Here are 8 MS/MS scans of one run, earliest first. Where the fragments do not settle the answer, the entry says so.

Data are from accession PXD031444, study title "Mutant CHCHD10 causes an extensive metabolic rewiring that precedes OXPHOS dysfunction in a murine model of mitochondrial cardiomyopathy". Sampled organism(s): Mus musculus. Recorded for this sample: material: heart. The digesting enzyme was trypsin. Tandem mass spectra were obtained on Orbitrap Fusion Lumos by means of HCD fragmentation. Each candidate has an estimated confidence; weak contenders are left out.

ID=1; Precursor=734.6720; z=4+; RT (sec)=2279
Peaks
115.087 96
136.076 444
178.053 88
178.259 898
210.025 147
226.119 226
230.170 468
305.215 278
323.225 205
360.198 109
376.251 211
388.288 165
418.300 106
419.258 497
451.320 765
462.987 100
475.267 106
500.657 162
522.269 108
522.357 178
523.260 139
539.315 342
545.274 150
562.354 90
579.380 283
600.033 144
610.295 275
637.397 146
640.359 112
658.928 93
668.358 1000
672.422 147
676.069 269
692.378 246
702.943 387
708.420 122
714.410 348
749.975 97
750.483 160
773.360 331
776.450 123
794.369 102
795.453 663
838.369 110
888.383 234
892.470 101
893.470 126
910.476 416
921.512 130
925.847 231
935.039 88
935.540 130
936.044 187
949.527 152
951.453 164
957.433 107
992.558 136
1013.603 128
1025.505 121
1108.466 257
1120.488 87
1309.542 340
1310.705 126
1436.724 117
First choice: [+304.2071]-K[+304.2071]C[+57.0215]IGK[+304.2071]PGGSLDN[+0.9840]SEQK[+304.2071] (prob. 99%)
Peak identities: [(305.215, "cleaved tag"), (451.320, "y1+"), (500.657, "b5+++"), (562.354, "y2-NH3+"), (579.380, "y2+"), (600.033, "b9+++"), (676.069, "b11+++"), (708.420, "y3+"), (714.410, "b12+++"), (750.483, "b5++"), (795.453, "y4+"), (892.470, "y5-H2O+"), (910.476, "y5+"), (1013.603, "b11++"), (1025.505, "y6+"), (1436.724, "y11+")]

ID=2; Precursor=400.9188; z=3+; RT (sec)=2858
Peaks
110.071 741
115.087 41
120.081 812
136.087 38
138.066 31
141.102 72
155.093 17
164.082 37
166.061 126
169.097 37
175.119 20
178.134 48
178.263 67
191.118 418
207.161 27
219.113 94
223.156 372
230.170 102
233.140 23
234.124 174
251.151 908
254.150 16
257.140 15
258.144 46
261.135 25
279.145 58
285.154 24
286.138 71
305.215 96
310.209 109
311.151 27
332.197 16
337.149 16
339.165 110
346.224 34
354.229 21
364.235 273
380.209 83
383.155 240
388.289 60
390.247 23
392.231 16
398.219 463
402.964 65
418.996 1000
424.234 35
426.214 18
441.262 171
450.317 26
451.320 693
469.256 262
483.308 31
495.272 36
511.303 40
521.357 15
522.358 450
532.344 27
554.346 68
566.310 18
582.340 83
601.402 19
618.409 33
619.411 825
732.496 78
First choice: AFLHIPAK[+304.2071] (prob. 99%)
Peak identities: [(110.071, "immonium H"), (120.081, "immonium F"), (141.102, "PA-CO internal"), (169.097, "PA internal"), (191.118, "a2+"), (219.113, "b2+"), (223.156, "LH-CO internal"), (251.151, "LH internal"), (305.215, "cleaved tag"), (310.209, "y3++"), (332.197, "b3+"), (364.235, "LHI internal"), (398.219, "FLH internal"), (441.262, "a4+"), (451.320, "y1+"), (469.256, "b4+"), (483.308, "y6-NH3++"), (511.303, "FLHI internal"), (522.358, "y2+"), (554.346, "a5+"), (582.340, "b5+"), (601.402, "y3-H2O+"), (619.411, "y3+"), (732.496, "y4+")]

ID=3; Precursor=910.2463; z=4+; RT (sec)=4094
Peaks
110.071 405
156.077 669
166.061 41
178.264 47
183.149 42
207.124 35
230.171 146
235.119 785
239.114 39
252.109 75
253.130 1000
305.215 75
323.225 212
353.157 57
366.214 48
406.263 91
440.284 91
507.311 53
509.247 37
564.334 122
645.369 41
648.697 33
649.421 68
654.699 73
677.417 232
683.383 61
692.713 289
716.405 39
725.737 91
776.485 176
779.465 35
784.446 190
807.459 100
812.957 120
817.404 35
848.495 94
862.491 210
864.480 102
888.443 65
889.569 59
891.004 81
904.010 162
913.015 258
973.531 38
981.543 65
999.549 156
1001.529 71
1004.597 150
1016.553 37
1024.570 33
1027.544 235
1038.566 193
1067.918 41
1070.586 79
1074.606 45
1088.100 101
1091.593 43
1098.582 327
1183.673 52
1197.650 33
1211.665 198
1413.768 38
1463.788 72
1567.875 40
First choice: [+304.2071]-YVPYGPVMEVLPYLSRRALENSSIM[+15.9949]K[+304.2071] selected as M+1 (prob. 30%)
Peak identities: [(305.215, "cleaved tag"), (440.284, "a1+"), (812.957, "y11++"), (904.010, "y13-H2O++"), (913.015, "y13++"), (981.543, "b6+"), (999.549, "y6+"), (1211.665, "b8+"), (1463.788, "b23++")]

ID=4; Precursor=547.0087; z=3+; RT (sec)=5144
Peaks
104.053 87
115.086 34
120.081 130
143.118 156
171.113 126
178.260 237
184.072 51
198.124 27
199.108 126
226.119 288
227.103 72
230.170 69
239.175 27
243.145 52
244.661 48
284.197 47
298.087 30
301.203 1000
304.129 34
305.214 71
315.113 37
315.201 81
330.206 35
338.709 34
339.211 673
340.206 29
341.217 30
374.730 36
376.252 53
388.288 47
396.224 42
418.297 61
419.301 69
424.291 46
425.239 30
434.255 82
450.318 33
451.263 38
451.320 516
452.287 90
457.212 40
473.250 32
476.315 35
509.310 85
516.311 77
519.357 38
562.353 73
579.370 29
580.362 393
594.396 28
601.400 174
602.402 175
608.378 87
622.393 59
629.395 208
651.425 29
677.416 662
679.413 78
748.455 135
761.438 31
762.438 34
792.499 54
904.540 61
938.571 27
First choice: GLIPQLIGVAPEK[+304.2071] (prob. 50%); or GLLPQLLGVAPEK[+304.2071] (prob. 50%)
Peak identities (best match): [(143.118, "a2+"), (171.113, "b2+"), (198.124, "PQ-CO internal"), (199.108, "PE-CO internal"), (226.119, "PQ internal"), (227.103, "PE internal"), (284.197, "b3+"), (305.214, "cleaved tag"), (330.206, "y3-H2O++"), (339.211, "y3++"), (341.217, "IGVA internal"), (374.730, "y4++"), (451.320, "y1+"), (452.287, "LIPQ internal"), (509.310, "b5+"), (562.353, "y2-H2O+"), (580.362, "y2+"), (594.396, "a6+"), (608.378, "PQLIGV internal"), (622.393, "b6+"), (677.416, "y3+"), (748.455, "y4+"), (792.499, "b8+"), (904.540, "y6+")]

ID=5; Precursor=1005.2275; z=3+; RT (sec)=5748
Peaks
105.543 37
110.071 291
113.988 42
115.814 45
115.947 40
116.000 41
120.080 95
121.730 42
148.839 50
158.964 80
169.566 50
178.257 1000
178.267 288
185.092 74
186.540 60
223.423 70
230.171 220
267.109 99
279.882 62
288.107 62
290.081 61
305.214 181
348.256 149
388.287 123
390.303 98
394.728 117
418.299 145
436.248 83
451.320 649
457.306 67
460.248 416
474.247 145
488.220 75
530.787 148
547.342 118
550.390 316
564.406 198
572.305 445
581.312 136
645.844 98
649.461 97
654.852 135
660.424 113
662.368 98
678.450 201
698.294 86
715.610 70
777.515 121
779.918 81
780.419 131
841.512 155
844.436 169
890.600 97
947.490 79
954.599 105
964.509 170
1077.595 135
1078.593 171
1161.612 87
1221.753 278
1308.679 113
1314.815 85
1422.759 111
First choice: [+304.2071]-IELC[+57.0215]SGLLEGGTTPSM[+15.9949]GVLQVVK[+304.2071] selected as M+1 (prob. 85%); or [+304.2071]-IELC[+57.0215]SGLLEGGTTP[+15.9949]SMGVLQVVK[+304.2071] selected as M+1 (prob. 5%)
Peak identities (best match): [(305.214, "cleaved tag"), (390.303, "a1+"), (418.299, "b1+"), (451.320, "y1+"), (488.220, "PSM[+15.9949]GV internal"), (547.342, "b2+"), (550.390, "y2+"), (649.461, "y3+"), (660.424, "b3+"), (777.515, "y4+"), (890.600, "y5+"), (964.509, "b6+"), (1077.595, "b7+"), (1078.593, "b7+ 13C")]

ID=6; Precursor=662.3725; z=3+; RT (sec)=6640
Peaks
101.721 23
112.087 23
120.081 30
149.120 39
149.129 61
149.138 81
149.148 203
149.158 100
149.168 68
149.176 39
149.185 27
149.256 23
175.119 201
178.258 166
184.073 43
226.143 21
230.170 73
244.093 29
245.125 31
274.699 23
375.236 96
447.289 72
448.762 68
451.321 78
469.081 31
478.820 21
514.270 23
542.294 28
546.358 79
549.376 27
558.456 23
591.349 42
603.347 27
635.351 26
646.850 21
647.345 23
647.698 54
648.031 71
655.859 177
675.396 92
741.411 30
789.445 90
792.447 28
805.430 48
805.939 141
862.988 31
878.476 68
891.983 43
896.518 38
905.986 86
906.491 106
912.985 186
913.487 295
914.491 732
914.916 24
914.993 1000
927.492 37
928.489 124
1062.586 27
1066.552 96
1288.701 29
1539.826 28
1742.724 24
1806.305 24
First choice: [+304.2071]-AAVENLPTFLVELSR and a sodium ion in place of a proton (+21.982 Da), position not fixed by the fragments (prob. 90%)
Peak identities: [(112.087, "immonium R-NH3"), (120.081, "immonium F"), (175.119, "y1+"), (245.125, "y2-NH3+"), (375.236, "y3+"), (447.289, "b2+"), (542.294, "y9++"), (546.358, "b3+"), (646.850, "y11-H2O++"), (647.345, "y11-NH3++"), (655.859, "y11++"), (675.396, "b4+"), (789.445, "b5+"), (805.430, "y14++"), (1066.552, "y9-NH3+")]

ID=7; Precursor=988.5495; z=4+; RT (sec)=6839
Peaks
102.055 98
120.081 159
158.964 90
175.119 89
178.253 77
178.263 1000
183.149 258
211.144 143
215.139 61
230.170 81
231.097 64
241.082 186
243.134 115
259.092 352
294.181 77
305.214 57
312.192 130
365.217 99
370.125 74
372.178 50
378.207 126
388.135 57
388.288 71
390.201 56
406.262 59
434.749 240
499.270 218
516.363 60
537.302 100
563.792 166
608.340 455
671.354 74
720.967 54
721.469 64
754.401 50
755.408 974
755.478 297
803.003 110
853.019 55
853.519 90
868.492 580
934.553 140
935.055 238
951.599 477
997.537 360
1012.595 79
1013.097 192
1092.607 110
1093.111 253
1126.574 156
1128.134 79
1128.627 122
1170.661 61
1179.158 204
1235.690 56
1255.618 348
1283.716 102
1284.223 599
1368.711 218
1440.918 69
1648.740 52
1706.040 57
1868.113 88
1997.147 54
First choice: [+304.2071]-TMAFLEEELP[+15.9949]ITAC[+57.0215]GVYTYGK[+304.2071]PVPGLVTLR selected as M+1 (prob. 90%)
Peak identities: [(102.055, "immonium E"), (120.081, "immonium F"), (175.119, "y1+"), (215.139, "IT internal"), (231.097, "EE-CO internal"), (241.082, "EE-H2O internal"), (243.134, "LE internal"), (259.092, "EE internal"), (294.181, "PVP internal"), (305.214, "cleaved tag"), (370.125, "EEE-H2O internal"), (372.178, "LEE internal"), (388.135, "EEE internal"), (390.201, "FLE internal"), (406.262, "b1+"), (537.302, "b2+"), (608.340, "b3+"), (720.967, "y11++"), (721.469, "y11++ 13C"), (755.408, "b4+"), (755.478, "y7+"), (853.019, "y13++"), (853.519, "y13++ 13C"), (868.492, "b5+"), (934.553, "y14++"), (935.055, "y14++ 13C"), (951.599, "y9+"), (997.537, "b6+"), (1012.595, "y16++"), (1013.097, "y16++ 13C"), (1092.607, "y17++"), (1093.111, "y17++ 13C"), (1126.574, "b7+"), (1128.134, "y18++"), (1128.627, "y18++ 13C"), (1255.618, "b8+"), (1368.711, "b9+"), (1440.918, "y11+"), (1868.113, "y14+")]

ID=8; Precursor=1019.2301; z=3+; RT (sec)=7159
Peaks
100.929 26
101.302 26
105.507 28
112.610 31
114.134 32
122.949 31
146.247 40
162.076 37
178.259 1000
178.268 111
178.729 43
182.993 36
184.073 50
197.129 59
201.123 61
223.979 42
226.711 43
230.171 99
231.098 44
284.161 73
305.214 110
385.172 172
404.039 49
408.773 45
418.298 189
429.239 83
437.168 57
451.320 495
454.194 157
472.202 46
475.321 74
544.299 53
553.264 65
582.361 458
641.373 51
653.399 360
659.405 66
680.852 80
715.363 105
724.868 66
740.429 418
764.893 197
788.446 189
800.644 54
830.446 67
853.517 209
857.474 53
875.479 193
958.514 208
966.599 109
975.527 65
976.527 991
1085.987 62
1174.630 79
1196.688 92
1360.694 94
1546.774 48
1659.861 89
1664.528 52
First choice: [+304.2071]-LGPSQ[+0.9840]STPTGESVISITELISAMK[+304.2071] (prob. 99%)
Peak identities: [(201.123, "IS internal"), (231.098, "TE internal"), (305.214, "cleaved tag"), (385.172, "PTGE internal"), (418.298, "b1+"), (451.320, "y1+"), (472.202, "PTGES internal"), (475.321, "b2+"), (582.361, "y2+"), (653.399, "y3+"), (659.405, "b4+"), (740.429, "y4+"), (788.446, "b5+"), (853.517, "y5+"), (857.474, "b6-H2O+"), (875.479, "b6+"), (958.514, "b7-H2O+"), (966.599, "y6+"), (976.527, "b7+"), (1174.630, "b9+"), (1196.688, "y8+"), (1360.694, "b11+")]